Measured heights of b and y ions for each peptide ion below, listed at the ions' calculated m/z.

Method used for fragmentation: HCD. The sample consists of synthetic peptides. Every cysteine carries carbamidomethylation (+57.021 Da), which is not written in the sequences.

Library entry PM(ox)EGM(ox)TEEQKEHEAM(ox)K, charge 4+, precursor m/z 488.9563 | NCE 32
> Ion at 147.113, int. 0.20 <y1>
> Ion at 245.095, int. 0.24 <b2>
> Ion at 316.147, int. 0.14 <y5²⁺>
> Ion at 365.185, int. 0.17 <y3>
> Ion at 374.138, int. 0.21 <b3>
> Ion at 431.159, int. 1.00 <b4>
> Ion at 459.210, int. 0.33 <y11³⁺>
> Ion at 494.228, int. 0.40 <y4>
> Ion at 508.745, int. 0.21 <y8²⁺>
> Ion at 573.266, int. 0.77 <y9²⁺>
> Ion at 578.195, int. 0.42 <b5>
> Ion at 631.287, int. 0.24 <y5>
> Ion at 637.788, int. 0.39 <y10²⁺>
> Ion at 679.243, int. 0.21 <b6>
> Ion at 688.312, int. 0.44 <y11²⁺>

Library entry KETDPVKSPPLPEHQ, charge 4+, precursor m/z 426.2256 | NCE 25
> Ion at 147.076, int. 0.05 <y1>
> Ion at 237.613, int. 0.02 <b4²⁺>
> Ion at 255.619, int. 0.21 <y4²⁺>
> Ion at 284.135, int. 0.14 <y2>
> Ion at 328.178, int. 0.02 <b9³⁺>
> Ion at 359.193, int. 0.01 <b3>
> Ion at 360.529, int. 0.02 <b10³⁺>
> Ion at 410.228, int. 0.01 <y11³⁺>
> Ion at 413.178, int. 0.03 <y3>
> Ion at 443.237, int. 0.14 <b8²⁺>
> Ion at 474.219, int. 0.09 <b4>
> Ion at 491.764, int. 1.00 <b9²⁺>
> Ion at 510.231, int. 0.76 <y4>
> Ion at 519.275, int. 0.01 <b14³⁺>
> Ion at 525.267, int. 0.03 <y14³⁺>
> Ion at 540.290, int. 0.15 <b10²⁺>
> Ion at 571.272, int. 0.01 <b5>
> Ion at 596.832, int. 0.09 <b11²⁺>
> Ion at 623.315, int. 0.02 <y5>
> Ion at 670.341, int. 0.03 <b6>

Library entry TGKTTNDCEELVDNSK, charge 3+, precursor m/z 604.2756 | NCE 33
> Ion at 147.113, int. 0.12 <y1>
> Ion at 159.076, int. 0.11 <b2>
> Ion at 234.145, int. 0.20 <y2>
> Ion at 281.645, int. 0.04 <y5²⁺>
> Ion at 287.171, int. 0.12 <b3>
> Ion at 338.187, int. 0.05 <y6²⁺>
> Ion at 348.188, int. 0.33 <y3>
> Ion at 359.672, int. 0.22 <b7²⁺>
> Ion at 388.219, int. 0.09 <b4>
> Ion at 439.687, int. 0.08 <b8²⁺>
> Ion at 463.215, int. 0.78 <y4>
> Ion at 489.267, int. 0.07 <b5>
> Ion at 504.209, int. 0.05 <b9²⁺>
> Ion at 562.283, int. 1.00 <y5>
> Ion at 568.730, int. 0.08 <b10²⁺>
> Ion at 603.310, int. 0.13 <b6>
> Ion at 675.367, int. 0.69 <y6>
> Ion at 718.337, int. 0.34 <b7>
> Ion at 804.410, int. 0.56 <y7>
> Ion at 878.367, int. 0.09 <b8>
> Ion at 933.452, int. 0.25 <y8>
> Ion at 1007.410, int. 0.11 <b9>
> Ion at 1093.483, int. 0.06 <y9>
> Ion at 1136.452, int. 0.19 <b10>

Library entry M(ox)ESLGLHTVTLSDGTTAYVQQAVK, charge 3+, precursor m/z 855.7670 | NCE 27
> Ion at 147.113, int. 0.15 <y1>
> Ion at 246.181, int. 0.07 <y2>
> Ion at 277.085, int. 0.21 <b2>
> Ion at 317.218, int. 0.10 <y3>
> Ion at 364.117, int. 0.07 <b3>
> Ion at 418.237, int. 0.04 <y7²⁺>
> Ion at 443.210, int. 0.06 <b8²⁺>
> Ion at 445.277, int. 0.13 <y4>
> Ion at 453.756, int. 0.02 <y8²⁺>
> Ion at 477.201, int. 0.02 <b4>
> Ion at 492.745, int. 0.06 <b9²⁺>
> Ion at 504.280, int. 0.03 <y9²⁺>
> Ion at 543.268, int. 0.15 <b10²⁺>
> Ion at 573.336, int. 0.30 <y5>
> Ion at 583.314, int. 0.02 <y11²⁺>
> Ion at 599.810, int. 0.05 <b11²⁺>
> Ion at 643.326, int. 0.08 <b12²⁺>
> Ion at 647.307, int. 0.03 <b6>
> Ion at 672.404, int. 0.44 <y6>
> Ion at 684.344, int. 0.01 <y13²⁺>
> Ion at 700.840, int. 0.13 <b13²⁺>
> Ion at 729.351, int. 0.13 <b14²⁺>
> Ion at 779.875, int. 0.10 <b15²⁺>
> Ion at 784.366, int. 0.07 <b7>
> Ion at 791.410, int. 0.02 <y15²⁺>
> Ion at 830.398, int. 0.04 <b16²⁺>
> Ion at 835.467, int. 1.00 <y7>
> Ion at 865.917, int. 0.06 <b17²⁺>
> Ion at 885.413, int. 0.04 <b8>
> Ion at 906.504, int. 0.64 <y8>
> Ion at 947.449, int. 0.04 <b18²⁺>
> Ion at 959.997, int. 0.02 <y18²⁺>
> Ion at 984.482, int. 0.18 <b9>
> Ion at 996.983, int. 0.02 <b19²⁺>
> Ion at 1007.552, int. 0.56 <y9>
> Ion at 1045.050, int. 0.02 <y20²⁺>
> Ion at 1061.012, int. 0.02 <b20²⁺>
> Ion at 1085.530, int. 0.16 <b10>
> Ion at 1101.592, int. 0.02 <y21²⁺>
> Ion at 1108.600, int. 0.13 <y10>
> Ion at 1125.041, int. 0.01 <b21²⁺>
> Ion at 1145.108, int. 0.04 <y22²⁺>
> Ion at 1160.560, int. 0.03 <b22²⁺>
> Ion at 1165.621, int. 0.20 <y11>
> Ion at 1198.614, int. 0.17 <b11>
> Ion at 1280.648, int. 0.13 <y12>
> Ion at 1285.646, int. 0.06 <b12>
> Ion at 1367.680, int. 0.16 <y13>
> Ion at 1400.673, int. 0.08 <b13>
> Ion at 1457.694, int. 0.05 <b14>
> Ion at 1480.764, int. 0.02 <y14>
> Ion at 1558.742, int. 0.03 <b15>
> Ion at 1581.812, int. 0.04 <y15>
> Ion at 1730.827, int. 0.02 <b17>

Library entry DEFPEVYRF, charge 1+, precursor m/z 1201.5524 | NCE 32
> Ion at 245.077, int. 0.19 <b2>
> Ion at 322.187, int. 0.06 <y2>
> Ion at 392.145, int. 0.18 <b3>
> Ion at 485.251, int. 0.07 <y3>
> Ion at 584.319, int. 0.29 <y4>
> Ion at 618.241, int. 0.12 <b5>
> Ion at 713.362, int. 0.02 <y5>
> Ion at 717.309, int. 0.10 <b6>
> Ion at 810.414, int. 0.31 <y6>
> Ion at 880.372, int. 0.02 <b7>
> Ion at 957.483, int. 0.65 <y7>
> Ion at 1036.473, int. 0.13 <b8>
> Ion at 1086.526, int. 1.00 <y8>

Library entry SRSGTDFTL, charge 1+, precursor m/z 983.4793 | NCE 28
> Ion at 244.140, int. 0.06 <b2>
> Ion at 331.172, int. 0.05 <b3>
> Ion at 604.269, int. 1.00 <b6>
> Ion at 751.337, int. 0.04 <b7>
> Ion at 852.385, int. 0.06 <b8>

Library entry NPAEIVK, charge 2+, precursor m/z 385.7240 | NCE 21
> Ion at 147.113, int. 0.22 <y1>
> Ion at 212.103, int. 0.07 <b2>
> Ion at 246.181, int. 0.17 <y2>
> Ion at 283.140, int. 0.02 <b3>
> Ion at 328.703, int. 1.00 <y6²⁺>
> Ion at 359.265, int. 0.04 <y3>
> Ion at 412.183, int. 0.02 <b4>
> Ion at 488.308, int. 0.06 <y4>
> Ion at 525.267, int. 0.03 <b5>
> Ion at 559.345, int. 0.22 <y5>
> Ion at 624.335, int. 0.02 <b6>
> Ion at 656.398, int. 0.15 <y6>

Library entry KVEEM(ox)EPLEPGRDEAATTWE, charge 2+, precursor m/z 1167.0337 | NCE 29
> Ion at 228.171, int. 0.04 <b2>
> Ion at 334.140, int. 0.27 <y2>
> Ion at 357.213, int. 0.14 <b3>
> Ion at 435.187, int. 0.09 <y3>
> Ion at 486.256, int. 0.15 <b4>
> Ion at 536.235, int. 0.08 <y4>
> Ion at 607.272, int. 0.05 <y5>
> Ion at 633.291, int. 0.09 <b5>
> Ion at 678.309, int. 0.03 <y6>
> Ion at 681.302, int. 0.04 <y12²⁺>
> Ion at 762.334, int. 0.47 <b6>
> Ion at 763.861, int. 0.03 <b13²⁺>
> Ion at 807.352, int. 0.05 <y7>
> Ion at 828.383, int. 0.03 <b14²⁺>
> Ion at 863.901, int. 0.10 <b15²⁺>
> Ion at 899.420, int. 0.30 <b16²⁺>
> Ion at 949.944, int. 0.32 <b17²⁺>
> Ion at 972.471, int. 0.11 <b8>
> Ion at 1000.467, int. 0.41 <b18²⁺>
> Ion at 1053.452, int. 0.03 <y18²⁺>
> Ion at 1093.507, int. 0.36 <b19²⁺>
> Ion at 1101.513, int. 0.52 <b9>
> Ion at 1102.986, int. 0.06 <y19²⁺>
> Ion at 1135.501, int. 1.00 <y10>
> Ion at 1232.554, int. 0.88 <y11>
> Ion at 1361.597, int. 0.08 <y12>
> Ion at 1571.734, int. 0.12 <y14>

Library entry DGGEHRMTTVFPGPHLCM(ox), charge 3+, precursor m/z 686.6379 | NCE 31
> Ion at 166.053, int. 0.08 <y1>
> Ion at 230.077, int. 0.02 <b3>
> Ion at 326.084, int. 0.15 <y2>
> Ion at 326.644, int. 0.06 <b6²⁺>
> Ion at 359.120, int. 0.02 <b4>
> Ion at 392.164, int. 0.03 <b7²⁺>
> Ion at 414.181, int. 0.48 <y7²⁺>
> Ion at 439.168, int. 0.06 <y3>
> Ion at 442.688, int. 0.12 <b8²⁺>
> Ion at 487.715, int. 0.14 <y8²⁺>
> Ion at 493.211, int. 0.50 <b9²⁺>
> Ion at 542.746, int. 0.52 <b10²⁺>
> Ion at 616.280, int. 0.26 <b11²⁺>
> Ion at 652.280, int. 0.03 <b6>
> Ion at 673.280, int. 0.07 <y5>
> Ion at 730.301, int. 0.12 <y6>
> Ion at 810.373, int. 0.09 <b15²⁺>
> Ion at 827.354, int. 1.00 <y7>
> Ion at 850.397, int. 0.06 <y14²⁺>
> Ion at 974.422, int. 0.21 <y8>
> Ion at 1084.484, int. 0.27 <b10>
> Ion at 1231.552, int. 0.17 <b11>
> Ion at 1275.586, int. 0.02 <y11>

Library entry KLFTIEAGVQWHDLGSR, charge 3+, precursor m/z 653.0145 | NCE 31
> Ion at 175.119, int. 0.09 <y1>
> Ion at 242.186, int. 0.28 <b2>
> Ion at 319.172, int. 0.22 <y3>
> Ion at 342.675, int. 0.32 <y6²⁺>
> Ion at 389.255, int. 0.10 <b3>
> Ion at 432.257, int. 0.56 <y4>
> Ion at 435.714, int. 0.08 <y7²⁺>
> Ion at 499.744, int. 0.10 <y8²⁺>
> Ion at 547.283, int. 0.76 <y5>
> Ion at 577.789, int. 0.27 <y10²⁺>
> Ion at 613.307, int. 0.42 <y11²⁺>
> Ion at 677.829, int. 0.38 <y12²⁺>
> Ion at 684.342, int. 1.00 <y6>
> Ion at 784.894, int. 0.56 <y14²⁺>
> Ion at 858.429, int. 0.88 <y15²⁺>
> Ion at 860.488, int. 0.32 <b8>
> Ion at 870.422, int. 0.91 <y7>
> Ion at 914.971, int. 0.39 <y16²⁺>
> Ion at 959.556, int. 0.12 <b9>
> Ion at 998.480, int. 0.48 <y8>
> Ion at 1087.615, int. 0.10 <b10>
> Ion at 1154.570, int. 0.40 <y10>
> Ion at 1225.607, int. 0.37 <y11>
> Ion at 1354.650, int. 0.12 <y12>

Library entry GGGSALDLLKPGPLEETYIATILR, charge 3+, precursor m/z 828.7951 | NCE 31
> Ion at 175.119, int. 0.24 <y1>
> Ion at 259.104, int. 0.13 <b4>
> Ion at 330.141, int. 0.34 <b5>
> Ion at 443.225, int. 0.16 <b6>
> Ion at 502.335, int. 0.17 <y4>
> Ion at 558.252, int. 0.16 <b7>
> Ion at 573.372, int. 0.50 <y5>
> Ion at 671.336, int. 0.23 <b8>
> Ion at 686.456, int. 0.44 <y6>
> Ion at 784.420, int. 0.20 <b9>
> Ion at 786.935, int. 1.00 <y14²⁺>
> Ion at 849.519, int. 0.40 <y7>
> Ion at 850.983, int. 0.77 <y15²⁺>
> Ion at 907.525, int. 0.40 <y16²⁺>
> Ion at 964.067, int. 0.24 <y17²⁺>
> Ion at 1021.580, int. 0.96 <y18²⁺>
> Ion at 1078.122, int. 0.44 <y19²⁺>
> Ion at 1079.609, int. 0.24 <y9>
> Ion at 1113.641, int. 0.21 <y20²⁺>
> Ion at 1208.652, int. 0.16 <y10>
> Ion at 1572.863, int. 0.61 <y14>

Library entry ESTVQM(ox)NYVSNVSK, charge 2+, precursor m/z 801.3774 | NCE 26
> Ion at 147.113, int. 0.11 <y1>
> Ion at 217.082, int. 0.03 <b2>
> Ion at 234.145, int. 0.59 <y2>
> Ion at 318.130, int. 0.27 <b3>
> Ion at 333.213, int. 0.15 <y3>
> Ion at 417.198, int. 0.15 <b4>
> Ion at 447.256, int. 0.20 <y4>
> Ion at 529.253, int. 0.03 <y9²⁺>
> Ion at 534.288, int. 0.98 <y5>
> Ion at 545.257, int. 0.07 <b5>
> Ion at 593.282, int. 0.56 <y10²⁺>
> Ion at 633.357, int. 0.49 <y6>
> Ion at 642.816, int. 0.20 <y11²⁺>
> Ion at 692.292, int. 0.05 <b6>
> Ion at 693.340, int. 0.23 <y12²⁺>
> Ion at 736.856, int. 0.05 <y13²⁺>
> Ion at 796.420, int. 0.27 <y7>
> Ion at 806.335, int. 0.03 <b7>
> Ion at 910.463, int. 0.54 <y8>
> Ion at 969.398, int. 0.07 <b8>
> Ion at 1057.498, int. 0.72 <y9>
> Ion at 1068.467, int. 0.07 <b9>
> Ion at 1155.499, int. 0.01 <b10>
> Ion at 1185.557, int. 1.00 <y10>
> Ion at 1269.542, int. 0.02 <b11>
> Ion at 1284.625, int. 0.12 <y11>
> Ion at 1368.610, int. 0.06 <b12>
> Ion at 1385.673, int. 0.03 <y12>

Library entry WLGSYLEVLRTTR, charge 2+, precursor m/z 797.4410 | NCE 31
> Ion at 175.119, int. 1.00 <y1>
> Ion at 276.167, int. 0.17 <y2>
> Ion at 300.171, int. 0.58 <b2>
> Ion at 357.192, int. 0.26 <b3>
> Ion at 373.238, int. 0.16 <y6²⁺>
> Ion at 377.214, int. 0.30 <y3>
> Ion at 437.759, int. 0.04 <y7²⁺>
> Ion at 444.224, int. 0.07 <b4>
> Ion at 494.301, int. 0.12 <y8²⁺>
> Ion at 533.315, int. 0.11 <y4>
> Ion at 575.833, int. 0.18 <y9²⁺>
> Ion at 607.287, int. 0.13 <b5>
> Ion at 619.349, int. 0.16 <y10²⁺>
> Ion at 646.399, int. 0.06 <y5>
> Ion at 647.859, int. 0.85 <y11²⁺>
> Ion at 704.401, int. 0.80 <y12²⁺>
> Ion at 745.468, int. 0.36 <y6>
> Ion at 849.414, int. 0.10 <b7>
> Ion at 874.510, int. 0.19 <y7>
> Ion at 948.483, int. 0.06 <b8>
> Ion at 987.595, int. 0.23 <y8>
> Ion at 1150.658, int. 0.06 <y9>
> Ion at 1237.690, int. 0.07 <y10>
> Ion at 1294.711, int. 0.50 <y11>
> Ion at 1318.715, int. 0.05 <b11>
> Ion at 1419.763, int. 0.25 <b12>